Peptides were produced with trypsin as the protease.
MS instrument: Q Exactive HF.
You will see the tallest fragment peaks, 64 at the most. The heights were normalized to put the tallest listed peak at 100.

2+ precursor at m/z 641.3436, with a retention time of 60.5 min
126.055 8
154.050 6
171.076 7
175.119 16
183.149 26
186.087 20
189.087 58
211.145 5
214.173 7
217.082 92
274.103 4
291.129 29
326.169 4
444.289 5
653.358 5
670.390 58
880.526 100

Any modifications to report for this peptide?
No modifications to list.

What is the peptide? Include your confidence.
SEGQPIPEVGLR
Certainty: 0.99

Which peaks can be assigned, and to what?
y1 175.119; int(PI-28) 183.149; int(GQ) 186.087; a2 189.087; int(PI) 211.145; b2 217.082; b3 274.103; int(PEV) 326.169; y4 444.289; y6-17 653.358; y6 670.390; y8 880.526

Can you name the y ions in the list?
y1, y4, y6 and y8.

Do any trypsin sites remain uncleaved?
There are none.